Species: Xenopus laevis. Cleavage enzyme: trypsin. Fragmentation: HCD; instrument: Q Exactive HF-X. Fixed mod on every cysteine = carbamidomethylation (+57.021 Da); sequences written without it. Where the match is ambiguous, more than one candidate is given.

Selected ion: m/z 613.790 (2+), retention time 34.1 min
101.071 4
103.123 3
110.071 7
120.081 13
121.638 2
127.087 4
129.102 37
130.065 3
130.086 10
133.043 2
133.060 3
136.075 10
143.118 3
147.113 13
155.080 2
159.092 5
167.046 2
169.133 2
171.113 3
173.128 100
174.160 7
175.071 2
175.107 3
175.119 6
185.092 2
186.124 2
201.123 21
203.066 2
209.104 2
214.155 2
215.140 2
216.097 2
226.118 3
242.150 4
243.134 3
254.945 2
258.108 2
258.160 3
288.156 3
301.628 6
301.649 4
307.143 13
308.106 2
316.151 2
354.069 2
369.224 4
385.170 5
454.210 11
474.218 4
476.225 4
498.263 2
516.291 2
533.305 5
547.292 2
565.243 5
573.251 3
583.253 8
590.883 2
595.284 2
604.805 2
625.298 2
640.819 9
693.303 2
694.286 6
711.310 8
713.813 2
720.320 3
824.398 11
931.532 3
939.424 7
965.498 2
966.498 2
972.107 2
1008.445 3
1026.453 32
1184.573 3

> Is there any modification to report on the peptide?
No, nothing to report.

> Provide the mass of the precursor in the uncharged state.
Applying (m/z − 1.00728) × 2 yields 1225.565 Da.

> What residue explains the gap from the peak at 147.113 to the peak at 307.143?
They sit 160.030 apart, and that matches cysteine (C) with carbamidomethylation (residue mass 160.031).

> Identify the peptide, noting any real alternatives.
* SLSDLQEFCK: confident

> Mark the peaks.
| m/z | ion |
|---|---|
| 101.071 | immonium Q |
| 120.081 | immonium F |
| 129.102 | y1-H2O |
| 130.086 | y1-NH3 |
| 133.043 | immonium C(cam) |
| 147.113 | y1 |
| 173.128 | a2 |
| 175.071 | internal SD-CO |
| 201.123 | b2 |
| 203.066 | internal SD |
| 214.155 | internal LQ-CO |
| 242.150 | internal LQ |
| 258.108 | internal QE |
| 288.156 | b3 |
| 307.143 | y2 |
| 308.106 | internal FC |
| 316.151 | internal LSD |
| 385.170 | b4-H2O |
| 454.210 | y3 |
| 565.243 | y4-H2O |
| 583.253 | y4 |
| 693.303 | y5-H2O |
| 694.286 | y5-NH3 |
| 711.310 | y5 |
| 824.398 | y6 |
| 939.424 | y7 |
| 1008.445 | y8-H2O |
| 1026.453 | y8 |

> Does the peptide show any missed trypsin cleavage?
Zero missed sites.

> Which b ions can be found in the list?
b2 and b3.

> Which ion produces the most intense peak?
Peak at m/z 173.128, assigned a2: the first 2 residues (SL), charge 1+, minus CO.